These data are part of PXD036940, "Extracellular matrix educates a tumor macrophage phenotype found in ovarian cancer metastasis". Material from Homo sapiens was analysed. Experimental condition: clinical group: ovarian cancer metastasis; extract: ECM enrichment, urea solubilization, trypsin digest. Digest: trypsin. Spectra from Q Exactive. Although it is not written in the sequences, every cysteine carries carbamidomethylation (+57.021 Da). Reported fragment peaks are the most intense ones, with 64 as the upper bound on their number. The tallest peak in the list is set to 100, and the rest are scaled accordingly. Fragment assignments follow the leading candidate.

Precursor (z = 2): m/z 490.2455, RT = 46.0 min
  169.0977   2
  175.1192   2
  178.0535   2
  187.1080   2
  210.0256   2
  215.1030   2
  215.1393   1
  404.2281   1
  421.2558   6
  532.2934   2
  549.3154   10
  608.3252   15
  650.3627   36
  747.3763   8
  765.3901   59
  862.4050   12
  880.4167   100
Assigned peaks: 175.1192 y1; 421.2558 y3; 549.3154 y4; 650.3627 y5; 765.3901 y6; 880.4167 y7; 215.1030 b2; 404.2281 y3-NH3; 532.2934 y4-NH3; 747.3763 y6-H2O; 862.4050 y7-H2O; 187.1080 a2
Best hit: VDDTQFVR, 99%
PTMs: none
Error: -0.6 ppm
Matched intensity: 92%
Stretches of unproven order: F6-V7